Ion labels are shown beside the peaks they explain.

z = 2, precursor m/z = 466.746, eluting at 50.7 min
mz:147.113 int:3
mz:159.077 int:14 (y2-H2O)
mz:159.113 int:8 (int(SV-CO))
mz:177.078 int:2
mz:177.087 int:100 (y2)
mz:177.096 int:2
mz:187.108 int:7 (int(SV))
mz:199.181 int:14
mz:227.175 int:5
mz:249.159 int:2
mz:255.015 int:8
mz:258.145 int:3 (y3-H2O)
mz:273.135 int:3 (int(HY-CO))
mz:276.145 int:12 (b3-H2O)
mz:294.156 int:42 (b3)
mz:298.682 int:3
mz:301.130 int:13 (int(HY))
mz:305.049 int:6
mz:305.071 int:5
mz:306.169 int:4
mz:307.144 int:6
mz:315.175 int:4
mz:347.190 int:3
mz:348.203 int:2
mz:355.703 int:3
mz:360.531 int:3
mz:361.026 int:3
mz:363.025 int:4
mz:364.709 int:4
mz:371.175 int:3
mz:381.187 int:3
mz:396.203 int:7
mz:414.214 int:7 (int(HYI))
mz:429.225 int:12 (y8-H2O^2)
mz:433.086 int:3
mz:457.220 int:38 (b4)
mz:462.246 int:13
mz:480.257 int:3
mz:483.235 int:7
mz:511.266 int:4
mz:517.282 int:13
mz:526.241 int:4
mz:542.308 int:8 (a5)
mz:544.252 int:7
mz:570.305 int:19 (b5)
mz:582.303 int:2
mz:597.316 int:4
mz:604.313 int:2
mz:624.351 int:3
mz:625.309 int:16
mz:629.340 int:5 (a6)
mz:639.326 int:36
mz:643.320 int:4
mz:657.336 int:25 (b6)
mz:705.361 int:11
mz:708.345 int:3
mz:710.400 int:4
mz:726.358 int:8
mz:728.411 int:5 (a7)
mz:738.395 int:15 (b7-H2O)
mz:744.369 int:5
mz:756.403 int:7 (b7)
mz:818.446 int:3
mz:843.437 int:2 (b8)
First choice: GVHYISVSA
Chance of being right: 0.99
Modified residues: none | Explained intensity: 58% | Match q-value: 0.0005 | Neutral mass: 931.477 Da | Cleavage: one end was not made by the enzyme

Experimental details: The sample originates from Mus musculus. Sample details: material: cerebrospinal fluid. Protease for the digest: trypsin. Recorded with HCD fragmentation (instrument: Q Exactive HF).